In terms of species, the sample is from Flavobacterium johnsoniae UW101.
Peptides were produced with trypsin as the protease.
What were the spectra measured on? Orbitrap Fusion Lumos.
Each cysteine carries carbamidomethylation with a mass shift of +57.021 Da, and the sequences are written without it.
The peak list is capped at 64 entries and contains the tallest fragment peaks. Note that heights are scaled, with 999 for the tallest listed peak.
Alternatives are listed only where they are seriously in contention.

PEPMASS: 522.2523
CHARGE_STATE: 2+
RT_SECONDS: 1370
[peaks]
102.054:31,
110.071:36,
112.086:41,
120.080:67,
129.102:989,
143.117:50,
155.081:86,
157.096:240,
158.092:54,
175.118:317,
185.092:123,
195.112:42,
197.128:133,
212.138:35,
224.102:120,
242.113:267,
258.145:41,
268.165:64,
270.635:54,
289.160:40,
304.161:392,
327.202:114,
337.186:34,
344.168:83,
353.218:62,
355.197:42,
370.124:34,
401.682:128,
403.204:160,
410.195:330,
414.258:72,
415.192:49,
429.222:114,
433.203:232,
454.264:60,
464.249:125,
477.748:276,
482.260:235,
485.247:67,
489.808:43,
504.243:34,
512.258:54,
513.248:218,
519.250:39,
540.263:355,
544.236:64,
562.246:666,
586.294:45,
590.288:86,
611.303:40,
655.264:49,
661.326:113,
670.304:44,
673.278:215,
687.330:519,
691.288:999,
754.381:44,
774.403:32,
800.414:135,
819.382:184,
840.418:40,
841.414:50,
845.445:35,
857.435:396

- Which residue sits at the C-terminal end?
  Arginine, symbol R.

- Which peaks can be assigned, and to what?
  y1 +R at 175.118, y2 +E at 304.161, y3 +E at 433.203, y4 +E at 562.246, y5 +E at 691.288, y6 +K at 819.382, y6^2+ at 410.195, b3 +[Gln->pyro-Glu]-QLK at 353.218, b4 +E at 482.260, b5 +E at 611.303, y1-NH3 at 158.092, y3-H2O at 415.192, y4-H2O at 544.236, y5-H2O at 673.278, y6-NH3^2+ at 401.682, b4-H2O at 464.249, a2 at 197.128, a4 at 454.264, parent-H2O^2+ at 513.248, int(KE) at 258.145, imm. E at 102.054, imm. R-NH3 at 112.086

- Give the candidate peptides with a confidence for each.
  [Gln->pyro-Glu]-QLKEEEER (confidence 0.99)

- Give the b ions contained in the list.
  b3, b4 and b5.

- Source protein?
  SprD (sprD, A1E5U4), residues 1270 to 1277.